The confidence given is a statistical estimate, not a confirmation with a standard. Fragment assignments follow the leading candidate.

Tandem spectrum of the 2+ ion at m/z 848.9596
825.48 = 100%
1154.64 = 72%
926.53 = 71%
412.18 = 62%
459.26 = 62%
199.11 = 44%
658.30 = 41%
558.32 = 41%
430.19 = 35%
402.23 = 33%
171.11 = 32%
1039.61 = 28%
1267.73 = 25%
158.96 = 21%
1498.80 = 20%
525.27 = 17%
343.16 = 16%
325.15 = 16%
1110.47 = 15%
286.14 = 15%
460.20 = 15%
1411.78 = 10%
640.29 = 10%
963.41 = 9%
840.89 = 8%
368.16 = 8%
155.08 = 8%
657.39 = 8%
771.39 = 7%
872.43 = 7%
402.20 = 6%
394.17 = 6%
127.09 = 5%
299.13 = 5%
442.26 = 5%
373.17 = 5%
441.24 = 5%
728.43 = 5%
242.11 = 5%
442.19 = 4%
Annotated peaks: 825.48 -> y(9) | 1154.64 -> y(12) | 926.53 -> y(10) | 412.18 -> b(5)-H2O | 459.26 -> y(5) | 199.11 -> b(2) | 658.30 -> b(7) | 558.32 -> y(6) | 430.19 -> b(5) | 402.23 -> y(4) | 171.11 -> a(2) | 1039.61 -> y(11) | 1267.73 -> y(13) | 1498.80 -> y(16) | 525.27 -> b(6)-H2O | 343.16 -> b(4) | 325.15 -> b(4)-H2O | 286.14 -> b(3) | 1411.78 -> y(15) | 640.29 -> b(7)-H2O | 155.08 -> internal GP | 657.39 -> y(7) | 771.39 -> b(8) | 872.43 -> b(9) | 127.09 -> internal GP-CO | 373.17 -> internal GSID | 441.24 -> y(5)-H2O | 728.43 -> y(8)
Interpretation: [+26.0157]-TASGSIDITPAVVGPGTK, 80%

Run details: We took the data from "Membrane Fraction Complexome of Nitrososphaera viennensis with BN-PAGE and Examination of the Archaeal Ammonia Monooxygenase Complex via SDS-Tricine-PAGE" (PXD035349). The origin of the sample is Nitrososphaera viennensis EN76. The sample: strain: EN76; material: membrane fraction; medium: freshwater medium with ammonium chloride and pyruvate; setting: continuous bioreactor culture; extract: n-dodecyl-beta-D-maltoside solubilised membrane proteins, gel bands. Protein cleavage by trypsin. Which instrument? Q Exactive HF. Where isotope peaks gave a fragment's charge, it was converted to its singly charged m/z.